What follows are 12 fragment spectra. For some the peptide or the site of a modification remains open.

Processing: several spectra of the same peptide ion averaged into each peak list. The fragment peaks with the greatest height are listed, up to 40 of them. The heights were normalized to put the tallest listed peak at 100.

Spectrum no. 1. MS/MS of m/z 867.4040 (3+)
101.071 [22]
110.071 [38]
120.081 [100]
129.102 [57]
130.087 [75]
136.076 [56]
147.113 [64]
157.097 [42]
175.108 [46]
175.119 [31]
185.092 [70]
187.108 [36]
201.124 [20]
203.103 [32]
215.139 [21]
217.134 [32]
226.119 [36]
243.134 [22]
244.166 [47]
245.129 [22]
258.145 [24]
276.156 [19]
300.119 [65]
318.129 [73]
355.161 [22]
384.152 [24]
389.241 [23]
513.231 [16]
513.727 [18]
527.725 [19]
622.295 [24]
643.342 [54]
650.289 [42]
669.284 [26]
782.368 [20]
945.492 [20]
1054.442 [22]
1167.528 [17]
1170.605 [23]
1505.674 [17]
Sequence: SPVNDHPFC[Carbamidomethyl]LFN[Deamidated]PQ[Deamidated]EDAQILEK (prob. 75%); or SPVN[Deamidated]DHPFC[Carbamidomethyl]LFN[Deamidated]PQEDAQILEK (prob. 10%); or SPVNDHPFC[Carbamidomethyl]LFN[Deamidated]PQEDAQ[Deamidated]ILEK (prob. 5%)
Assignments (first sequence): 101.071 is imm Q | 110.071 is imm H | 120.081 is imm F | 129.102 is y1-H2O | 130.087 is y1-NH3 | 147.113 is y1 | 157.097 is a2 | 185.092 is b2 | 215.139 is internal-LE-CO | 217.134 is internal-PF-CO | 243.134 is internal-LE | 245.129 is internal-PF | 258.145 is y2-H2O | 276.156 is y2 | 389.241 is y3 | 513.231 is b5 | 527.725 is b9^2+ | 622.295 is a6 | 650.289 is b6 | 945.492 is y8 | 1054.442 is b9 | 1167.528 is b10

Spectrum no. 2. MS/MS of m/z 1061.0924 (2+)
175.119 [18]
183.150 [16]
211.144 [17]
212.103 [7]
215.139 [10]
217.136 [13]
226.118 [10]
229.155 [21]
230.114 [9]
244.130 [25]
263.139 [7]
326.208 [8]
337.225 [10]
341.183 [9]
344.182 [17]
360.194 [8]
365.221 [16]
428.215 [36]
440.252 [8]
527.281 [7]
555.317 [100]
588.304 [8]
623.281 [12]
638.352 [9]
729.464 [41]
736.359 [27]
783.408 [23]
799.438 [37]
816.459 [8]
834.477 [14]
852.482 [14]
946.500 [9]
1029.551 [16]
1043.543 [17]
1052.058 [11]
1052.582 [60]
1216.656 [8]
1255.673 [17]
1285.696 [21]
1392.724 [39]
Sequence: RNPLIQQNEIADILQISR (prob. 60%)
Assignments: 175.119 is y1 | 428.215 is internal-NEIA | 729.464 is y6 | 946.500 is b8-H2O | 1052.058 is prec-H2O^2+ | 1052.582 is prec-NH3^2+ | 1392.724 is b12

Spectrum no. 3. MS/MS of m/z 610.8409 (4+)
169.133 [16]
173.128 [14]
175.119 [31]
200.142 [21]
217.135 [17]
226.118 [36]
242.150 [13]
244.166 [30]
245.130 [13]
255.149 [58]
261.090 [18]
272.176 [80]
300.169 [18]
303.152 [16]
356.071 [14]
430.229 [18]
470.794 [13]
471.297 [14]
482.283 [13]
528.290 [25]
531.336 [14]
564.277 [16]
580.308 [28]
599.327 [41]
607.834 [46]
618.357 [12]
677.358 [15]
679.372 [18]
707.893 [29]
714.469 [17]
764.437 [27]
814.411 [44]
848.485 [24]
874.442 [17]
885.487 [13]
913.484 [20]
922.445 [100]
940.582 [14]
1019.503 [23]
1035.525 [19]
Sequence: RNSGLASQVISLPPFQVDLSRR (prob. 90%)
Assignments: 175.119 is y1 | 242.150 is internal-GLA | 300.169 is b6^2+ | 528.290 is b5 | 531.336 is y4 | 599.327 is b6 | 607.834 is y10^2+ | 707.893 is y12^2+ | 764.437 is y13^2+ | 814.411 is b8 | 885.487 is a9 | 913.484 is b9

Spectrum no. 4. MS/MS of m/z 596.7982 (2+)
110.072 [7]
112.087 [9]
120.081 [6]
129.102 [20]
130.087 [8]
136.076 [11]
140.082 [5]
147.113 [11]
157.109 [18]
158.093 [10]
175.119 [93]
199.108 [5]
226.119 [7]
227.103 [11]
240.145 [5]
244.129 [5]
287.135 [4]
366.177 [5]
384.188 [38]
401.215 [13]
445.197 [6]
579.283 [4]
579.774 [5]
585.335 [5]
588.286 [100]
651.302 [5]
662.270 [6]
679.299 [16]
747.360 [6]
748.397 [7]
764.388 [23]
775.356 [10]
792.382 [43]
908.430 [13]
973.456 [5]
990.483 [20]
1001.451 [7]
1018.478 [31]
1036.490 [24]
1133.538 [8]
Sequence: RQC[Carbamidomethyl]YALPER (prob. 99%)
Assignments: 112.087 is imm R-NH3 | 136.076 is imm Y | 157.109 is y1-H2O | 158.093 is y1-NH3 | 175.119 is y1 | 199.108 is internal-PE-CO | 227.103 is internal-PE | 287.135 is y2-NH3 | 384.188 is y3-NH3 | 401.215 is y3 | 445.197 is b3 | 585.335 is y5 | 588.286 is prec-NH3^2+ | 651.302 is a5 | 662.270 is b5-NH3 | 679.299 is b5 | 748.397 is y6 | 764.388 is a6 | 775.356 is b6-NH3 | 792.382 is b6 | 908.430 is y7 | 990.483 is a8 | 1001.451 is b8-NH3 | 1018.478 is b8 | 1036.490 is y8

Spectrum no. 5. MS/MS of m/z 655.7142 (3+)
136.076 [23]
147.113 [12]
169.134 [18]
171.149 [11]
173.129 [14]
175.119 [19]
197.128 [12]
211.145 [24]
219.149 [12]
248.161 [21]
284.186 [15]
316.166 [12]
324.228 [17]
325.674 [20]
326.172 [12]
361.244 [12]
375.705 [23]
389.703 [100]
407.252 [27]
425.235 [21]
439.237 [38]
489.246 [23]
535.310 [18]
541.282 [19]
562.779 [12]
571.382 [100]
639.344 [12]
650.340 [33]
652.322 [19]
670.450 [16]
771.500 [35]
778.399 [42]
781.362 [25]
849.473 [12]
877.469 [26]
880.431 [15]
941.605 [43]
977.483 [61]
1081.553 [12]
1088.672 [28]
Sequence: RLHQN[Deamidated]QVFGLTVPLITK (prob. 99%)
Assignments: 147.113 is y1 | 169.134 is internal-VP-CO | 197.128 is internal-VP | 211.145 is internal-PL | 248.161 is y2 | 324.228 is internal-PLI | 325.674 is b5^2+ | 326.172 is b5^2+ M+1 | 361.244 is y3 | 389.703 is b6^2+ | 407.252 is b3 | 439.237 is b7^2+ | 535.310 is b4 | 541.282 is b9^2+ | 571.382 is y5 | 639.344 is b11-H2O^2+ | 650.340 is b5 | 670.450 is y6 | 771.500 is y7 | 778.399 is b6 | 849.473 is a7 | 877.469 is b7 | 941.605 is y9 | 1081.553 is b9 | 1088.672 is y10

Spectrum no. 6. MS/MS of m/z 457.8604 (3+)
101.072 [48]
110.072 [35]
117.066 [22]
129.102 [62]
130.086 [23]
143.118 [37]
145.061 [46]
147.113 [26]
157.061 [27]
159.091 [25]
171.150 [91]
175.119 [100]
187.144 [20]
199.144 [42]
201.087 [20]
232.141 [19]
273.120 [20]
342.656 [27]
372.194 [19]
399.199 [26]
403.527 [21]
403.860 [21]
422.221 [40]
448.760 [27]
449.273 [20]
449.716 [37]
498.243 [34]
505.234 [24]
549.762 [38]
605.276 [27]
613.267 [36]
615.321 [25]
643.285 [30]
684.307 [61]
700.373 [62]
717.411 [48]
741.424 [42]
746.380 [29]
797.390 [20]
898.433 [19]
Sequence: SDWM[Oxidation]EM[Oxidation]EKQR (prob. 60%)
Assignments: 101.072 is imm Q | 159.091 is imm W | 175.119 is y1

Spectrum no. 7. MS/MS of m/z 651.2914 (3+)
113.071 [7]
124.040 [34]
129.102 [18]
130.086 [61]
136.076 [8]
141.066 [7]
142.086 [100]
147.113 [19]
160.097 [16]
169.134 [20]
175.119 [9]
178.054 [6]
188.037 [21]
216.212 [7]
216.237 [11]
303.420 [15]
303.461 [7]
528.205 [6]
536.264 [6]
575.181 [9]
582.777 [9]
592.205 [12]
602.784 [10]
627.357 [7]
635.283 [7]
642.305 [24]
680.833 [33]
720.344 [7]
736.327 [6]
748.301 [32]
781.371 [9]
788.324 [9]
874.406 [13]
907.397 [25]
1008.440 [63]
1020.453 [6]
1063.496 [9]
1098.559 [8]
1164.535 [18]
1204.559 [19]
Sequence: RGM[Oxidation]GESNPVTGNTC[Carbamidomethyl]DNVK (prob. 90%)
Assignments: 129.102 is y1-H2O | 130.086 is y1-NH3 | 147.113 is y1 | 602.784 is y11^2+ | 635.283 is y5 | 736.327 is y6 | 748.301 is b7 | 907.397 is y8 | 1008.440 is y9 | 1204.559 is y11

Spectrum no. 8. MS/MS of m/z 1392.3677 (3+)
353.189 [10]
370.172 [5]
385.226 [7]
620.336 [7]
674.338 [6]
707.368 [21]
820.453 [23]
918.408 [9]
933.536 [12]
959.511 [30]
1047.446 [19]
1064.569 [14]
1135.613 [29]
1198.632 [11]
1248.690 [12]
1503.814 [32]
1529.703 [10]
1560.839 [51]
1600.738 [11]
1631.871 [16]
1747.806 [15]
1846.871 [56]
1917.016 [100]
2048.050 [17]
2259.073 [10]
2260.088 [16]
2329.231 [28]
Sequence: SKSEELEDEPSANIAFVPLAMPSTAGPGTIAMIISSASTVR (prob. 90%)
Assignments: 370.172 is internal-PSAN | 620.336 is y6 | 674.338 is b6 | 707.368 is y7 | 820.453 is y8 | 918.408 is b8 | 933.536 is y9 | 1047.446 is b9 | 1064.569 is y10 | 1135.613 is y11 | 1248.690 is y12 | 1503.814 is y15 | 1529.703 is b14 | 1560.839 is y16 | 1600.738 is b15 | 1631.871 is y17 | 1747.806 is b16 | 1846.871 is b17 | 1917.016 is y20 | 2048.050 is y21 | 2259.073 is b21 | 2260.088 is b21 M+1 | 2329.231 is y24

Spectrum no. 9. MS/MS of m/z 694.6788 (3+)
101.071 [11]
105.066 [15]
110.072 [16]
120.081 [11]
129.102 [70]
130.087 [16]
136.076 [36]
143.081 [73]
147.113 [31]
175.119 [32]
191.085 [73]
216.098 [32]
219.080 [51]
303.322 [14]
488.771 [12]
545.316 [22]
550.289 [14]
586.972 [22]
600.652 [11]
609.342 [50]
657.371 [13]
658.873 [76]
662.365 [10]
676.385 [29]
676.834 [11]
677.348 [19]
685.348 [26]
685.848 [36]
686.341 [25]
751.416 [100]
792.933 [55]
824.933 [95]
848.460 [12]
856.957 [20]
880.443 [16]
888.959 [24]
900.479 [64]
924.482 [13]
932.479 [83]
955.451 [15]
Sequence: SMSQM[Oxidation]NAVQLYRPSVAQR (prob. 99%)
Assignments: 101.071 is imm Q | 136.076 is imm Y | 175.119 is y1 | 191.085 is a2 | 216.098 is internal-SQ | 219.080 is b2 | 488.771 is y8^2+ | 545.316 is y9^2+ | 609.342 is y10^2+ | 657.371 is y6 | 658.873 is y11^2+ | 751.416 is y13^2+ | 792.933 is y14-CH4SO^2+ | 824.933 is y14^2+ | 856.957 is y15-CH4SO^2+ | 880.443 is y15-NH3^2+ | 888.959 is y15^2+ | 900.479 is y16-CH4SO^2+ | 932.479 is y16^2+

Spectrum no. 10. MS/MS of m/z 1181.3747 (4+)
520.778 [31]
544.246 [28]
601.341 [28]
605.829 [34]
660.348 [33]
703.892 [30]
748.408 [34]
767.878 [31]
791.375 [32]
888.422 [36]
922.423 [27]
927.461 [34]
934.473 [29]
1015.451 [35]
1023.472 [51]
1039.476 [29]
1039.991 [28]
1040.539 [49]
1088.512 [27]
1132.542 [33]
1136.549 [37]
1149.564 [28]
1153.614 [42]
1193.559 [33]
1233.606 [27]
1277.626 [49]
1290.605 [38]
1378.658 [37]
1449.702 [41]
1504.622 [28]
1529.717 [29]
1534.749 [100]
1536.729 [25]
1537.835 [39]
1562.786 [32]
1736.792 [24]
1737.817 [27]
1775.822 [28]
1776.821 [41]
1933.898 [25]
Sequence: RQQQSLADLIGITLPETVITAQTVVIGTPDQMANSASTLWQAGAK (prob. 60%)
Assignments: 520.778 is b9^2+ | 605.829 is b11^2+ | 660.348 is y6 | 703.892 is b13-H2O^2+ | 888.422 is y17^2+ | 927.461 is b8 | 1040.539 is b9 | 1153.614 is b10 | 1233.606 is y12 | 1537.835 is b14 | 1775.822 is y17 | 1776.821 is y17 M+1 | 1933.898 is y19

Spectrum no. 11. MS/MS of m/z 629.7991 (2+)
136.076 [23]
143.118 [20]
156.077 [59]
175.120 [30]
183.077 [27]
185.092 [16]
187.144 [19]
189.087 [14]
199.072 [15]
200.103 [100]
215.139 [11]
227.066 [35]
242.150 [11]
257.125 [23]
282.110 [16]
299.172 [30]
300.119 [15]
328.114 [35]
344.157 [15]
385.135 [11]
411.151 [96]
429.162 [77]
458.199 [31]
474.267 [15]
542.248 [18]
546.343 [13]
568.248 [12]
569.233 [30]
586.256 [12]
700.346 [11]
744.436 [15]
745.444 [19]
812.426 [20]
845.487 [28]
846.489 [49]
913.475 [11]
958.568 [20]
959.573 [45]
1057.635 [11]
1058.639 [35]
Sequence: [Acetyl]-SDTTILQNSTH (prob. 99%)
Assignments: 156.077 is y1 | 227.066 is b2-H2O | 257.125 is y2 | 328.114 is b3-H2O | 344.157 is y3 | 429.162 is b4-H2O | 458.199 is y4 | 542.248 is b5-H2O | 568.248 is y5-H2O | 569.233 is y5-NH3 | 586.256 is y5 | 812.426 is y7 | 913.475 is y8

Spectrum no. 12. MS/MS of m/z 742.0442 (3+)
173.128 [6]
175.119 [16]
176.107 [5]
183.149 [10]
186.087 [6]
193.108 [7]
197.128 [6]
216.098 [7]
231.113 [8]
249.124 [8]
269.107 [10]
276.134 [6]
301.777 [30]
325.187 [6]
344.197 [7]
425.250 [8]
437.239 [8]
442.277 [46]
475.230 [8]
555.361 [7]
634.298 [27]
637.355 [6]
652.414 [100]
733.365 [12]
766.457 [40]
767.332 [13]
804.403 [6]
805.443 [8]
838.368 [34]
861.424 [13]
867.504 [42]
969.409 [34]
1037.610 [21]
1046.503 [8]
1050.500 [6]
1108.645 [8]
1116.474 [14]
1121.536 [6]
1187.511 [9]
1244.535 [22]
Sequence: SIEHDGQAMFAGLTNPLPVAR (prob. 99%)
Assignments: 173.128 is a2 | 175.119 is y1 | 186.087 is internal-GQ | 197.128 is internal-PV | 216.098 is internal-TN | 276.134 is internal-FAG | 325.187 is internal-NPL | 425.250 is y4-NH3 | 442.277 is y4 | 555.361 is y5 | 652.414 is y6 | 766.457 is y7 | 767.332 is b7 | 838.368 is b8 | 867.504 is y8 | 969.409 is b9 | 1037.610 is y10 | 1108.645 is y11 | 1116.474 is b10 | 1187.511 is b11 | 1244.535 is b12

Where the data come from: The sample under study is from Escherichia coli. Acquired with HCD fragmentation.